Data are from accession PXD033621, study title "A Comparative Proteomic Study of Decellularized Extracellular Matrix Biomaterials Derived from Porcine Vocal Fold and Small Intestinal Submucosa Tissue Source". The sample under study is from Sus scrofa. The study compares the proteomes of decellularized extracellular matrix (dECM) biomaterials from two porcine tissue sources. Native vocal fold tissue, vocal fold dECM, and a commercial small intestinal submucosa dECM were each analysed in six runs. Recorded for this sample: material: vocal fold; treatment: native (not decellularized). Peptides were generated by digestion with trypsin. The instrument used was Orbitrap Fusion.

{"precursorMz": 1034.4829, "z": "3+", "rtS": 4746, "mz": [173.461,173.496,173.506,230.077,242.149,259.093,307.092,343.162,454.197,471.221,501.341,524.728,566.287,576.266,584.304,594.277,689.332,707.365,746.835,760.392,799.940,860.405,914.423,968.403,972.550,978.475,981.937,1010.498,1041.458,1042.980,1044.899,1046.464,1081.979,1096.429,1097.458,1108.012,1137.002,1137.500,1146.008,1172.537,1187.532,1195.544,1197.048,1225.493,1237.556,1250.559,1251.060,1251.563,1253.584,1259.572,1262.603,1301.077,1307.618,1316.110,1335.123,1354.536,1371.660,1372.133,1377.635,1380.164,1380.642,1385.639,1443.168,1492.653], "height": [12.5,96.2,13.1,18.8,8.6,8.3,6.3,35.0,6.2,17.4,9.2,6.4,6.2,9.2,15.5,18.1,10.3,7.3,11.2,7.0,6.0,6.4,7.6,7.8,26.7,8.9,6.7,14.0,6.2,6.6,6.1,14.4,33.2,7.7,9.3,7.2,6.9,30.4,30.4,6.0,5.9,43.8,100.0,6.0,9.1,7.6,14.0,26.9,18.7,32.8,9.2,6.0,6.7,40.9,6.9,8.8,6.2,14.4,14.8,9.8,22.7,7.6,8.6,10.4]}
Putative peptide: NDLQLQVQAEQDNLN(deam)DAEERC(cm)DQLIK - secure, 98%
Mods: deamidation on N15 and carboxymethylation on C21
Theoretical neutral mass: 3100.4255 Da
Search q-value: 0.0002
Residues whose order the peaks leave open: N1-D2, Q11-D12, N13-L14, A17-D22, Q23-K26
Annotation: b2 at 230.077; int. LQ at 242.149; int. EE at 259.093; b3 at 343.162; b4-NH3 at 454.197; b4 at 471.221; y4 at 501.341; b5-H2O at 566.287; b5 at 584.304; y12²⁺ at 746.835; y14²⁺ at 860.405; y16²⁺ at 981.937; y17²⁺ at 1046.464; y18²⁺ at 1081.979; y19-H2O²⁺ at 1137.002; y19-NH3²⁺ at 1137.500; y19²⁺ at 1146.008; y20²⁺ at 1195.544; y21-H2O²⁺ at 1250.559; y21-NH3²⁺ at 1251.060; y21-NH3²⁺ iso1 at 1251.563; y21²⁺ at 1259.572; y10 at 1262.603; y22-NH3²⁺ at 1307.618; y22²⁺ at 1316.110; y11 at 1377.635; y23²⁺ at 1380.164; y12 at 1492.653